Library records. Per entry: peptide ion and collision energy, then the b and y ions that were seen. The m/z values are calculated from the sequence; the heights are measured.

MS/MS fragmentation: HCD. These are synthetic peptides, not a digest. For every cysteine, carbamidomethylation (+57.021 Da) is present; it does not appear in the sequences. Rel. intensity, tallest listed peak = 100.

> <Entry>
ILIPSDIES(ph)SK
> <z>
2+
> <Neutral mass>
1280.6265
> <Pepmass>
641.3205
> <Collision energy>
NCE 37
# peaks
147.113; 14% (y1)
227.175; 100% (b2)
643.270; 3% (y5)
758.297; 4% (y6)
942.382; 20% (y8)
1055.466; 3% (y9)

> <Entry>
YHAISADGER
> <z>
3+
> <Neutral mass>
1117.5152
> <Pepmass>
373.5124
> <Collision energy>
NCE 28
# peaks
175.119; 28% (y1)
181.095; 2% (y3^2)
238.609; 4% (y4^2)
286.645; 3% (b5^2)
301.130; 49% (b2)
304.162; 10% (y2)
361.183; 100% (y3)
372.167; 50% (b3)
476.210; 86% (y4)
485.251; 12% (b4)
547.247; 17% (y5)
572.283; 14% (b5)
634.279; 7% (y6)
643.320; 5% (b6)

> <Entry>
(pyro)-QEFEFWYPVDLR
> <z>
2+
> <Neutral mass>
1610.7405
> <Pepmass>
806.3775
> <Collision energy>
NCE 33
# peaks
175.119; 10% (y1)
241.082; 3% (b2)
288.203; 76% (y2)
388.150; 44% (b3)
403.230; 7% (y3)
502.298; 2% (y4)
517.193; 49% (b4)
599.351; 100% (y5)
664.261; 10% (b5)
762.414; 73% (y6)
850.341; 17% (b6)
948.494; 52% (y7)
1013.404; 2% (b7)
1095.562; 21% (y8)
1224.605; 2% (y9)